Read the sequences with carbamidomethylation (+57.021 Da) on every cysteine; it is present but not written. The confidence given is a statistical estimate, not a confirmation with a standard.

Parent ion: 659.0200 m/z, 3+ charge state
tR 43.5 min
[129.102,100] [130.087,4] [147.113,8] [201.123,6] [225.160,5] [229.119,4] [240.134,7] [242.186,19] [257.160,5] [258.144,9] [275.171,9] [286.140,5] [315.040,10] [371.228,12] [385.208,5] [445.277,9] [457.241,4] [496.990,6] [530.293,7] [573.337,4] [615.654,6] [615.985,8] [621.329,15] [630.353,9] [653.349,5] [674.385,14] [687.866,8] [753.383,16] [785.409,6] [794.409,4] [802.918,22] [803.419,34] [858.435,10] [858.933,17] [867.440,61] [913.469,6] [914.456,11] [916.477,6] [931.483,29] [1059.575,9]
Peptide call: LKEVMDSLKQETQGLQK
Match confidence: 99%
Molecular formula: C84H147N23O29S
Calculated mass: 1974.0456 Da
Intensity explained: 91%
Backbone bonds with an ion: 15 of 16
Protein match: Structural maintenance of chromosomes protein 4 (SMC4, Q9NTJ3)
Taxon: Homo sapiens
Residues the ladder does not order: S7-L8
Peaks accounted for:
[129.102,100](y1-H2O) [130.087,4](y1-NH3) [147.113,8](y1) [201.123,6](int. SL) [225.160,5](b2-NH3) [229.119,4](int. EV) [240.134,7](n/a) [242.186,19](b2) [257.160,5](y2-H2O) [258.144,9](y2-NH3) [275.171,9](y2) [286.140,5](n/a) [315.040,10](n/a) [371.228,12](b3) [385.208,5](n/a) [445.277,9](y4) [457.241,4](y8-H2O++) [496.990,6](n/a) [530.293,7](y9++) [573.337,4](y5) [615.654,6](n/a) [615.985,8](n/a) [621.329,15](y16+++) [630.353,9](y11++) [653.349,5](p-NH3+++) [674.385,14](y6) [687.866,8](y12++) [753.383,16](y13++) [785.409,6](y7-H2O) [794.409,4](b14++) [802.918,22](y14++) [803.419,34](y7) [858.435,10](y15-H2O++) [858.933,17](y15-NH3++) [867.440,61](y15++) [913.469,6](y8-H2O) [914.456,11](y8-NH3) [916.477,6](b8) [931.483,29](y8) [1059.575,9](y9)

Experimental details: Taxonomy: Homo sapiens. The protease used was trypsin. Which fragmentation method? HCD.